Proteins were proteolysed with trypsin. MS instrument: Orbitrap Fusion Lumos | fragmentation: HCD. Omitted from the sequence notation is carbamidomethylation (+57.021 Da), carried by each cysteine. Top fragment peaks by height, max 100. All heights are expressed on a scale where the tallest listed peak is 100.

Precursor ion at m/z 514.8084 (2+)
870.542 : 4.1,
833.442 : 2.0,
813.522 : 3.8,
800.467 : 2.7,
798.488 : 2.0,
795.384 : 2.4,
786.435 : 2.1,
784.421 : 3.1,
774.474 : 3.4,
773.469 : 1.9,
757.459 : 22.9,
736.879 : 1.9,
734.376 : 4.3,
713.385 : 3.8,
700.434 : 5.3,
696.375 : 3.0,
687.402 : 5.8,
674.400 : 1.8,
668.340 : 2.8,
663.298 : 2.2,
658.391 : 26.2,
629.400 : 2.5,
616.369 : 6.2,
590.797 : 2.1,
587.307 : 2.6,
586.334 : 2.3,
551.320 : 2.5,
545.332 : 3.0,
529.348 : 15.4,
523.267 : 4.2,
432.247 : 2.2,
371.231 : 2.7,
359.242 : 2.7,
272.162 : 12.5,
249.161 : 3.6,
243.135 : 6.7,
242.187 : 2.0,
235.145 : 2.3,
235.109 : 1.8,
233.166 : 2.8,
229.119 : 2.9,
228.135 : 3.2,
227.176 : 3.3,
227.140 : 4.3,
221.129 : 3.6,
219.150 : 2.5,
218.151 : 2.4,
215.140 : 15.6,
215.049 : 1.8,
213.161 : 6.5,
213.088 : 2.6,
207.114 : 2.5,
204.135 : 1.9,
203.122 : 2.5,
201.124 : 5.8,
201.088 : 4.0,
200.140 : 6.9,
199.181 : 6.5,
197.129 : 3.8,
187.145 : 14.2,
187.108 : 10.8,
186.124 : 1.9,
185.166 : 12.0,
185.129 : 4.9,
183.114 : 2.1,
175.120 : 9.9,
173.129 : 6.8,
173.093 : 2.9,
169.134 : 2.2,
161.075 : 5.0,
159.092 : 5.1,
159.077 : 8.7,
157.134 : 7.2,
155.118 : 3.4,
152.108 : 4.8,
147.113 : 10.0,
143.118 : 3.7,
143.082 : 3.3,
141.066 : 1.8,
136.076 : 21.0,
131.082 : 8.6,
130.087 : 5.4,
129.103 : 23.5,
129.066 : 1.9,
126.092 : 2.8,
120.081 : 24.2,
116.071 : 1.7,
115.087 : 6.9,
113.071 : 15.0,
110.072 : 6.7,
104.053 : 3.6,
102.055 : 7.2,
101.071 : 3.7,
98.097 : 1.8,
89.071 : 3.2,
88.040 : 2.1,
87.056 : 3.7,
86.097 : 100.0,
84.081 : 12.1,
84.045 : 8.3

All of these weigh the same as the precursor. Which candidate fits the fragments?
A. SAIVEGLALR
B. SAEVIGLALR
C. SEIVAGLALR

The answer is A. Tally of matched b and y ions: 9 for A, 5 for B and 3 for C.

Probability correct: 99%
Fragment ions: imm. E-H2O at 84.045, imm. L/I at 86.097, imm. E at 102.055, a2 at 131.082, b2-H2O at 141.066, b2 at 159.077, y1 at 175.120, b3 at 272.162, y3 at 359.242, b4 at 371.231, y5 at 529.348, y6 at 658.391, y7 at 757.459, y8 at 870.542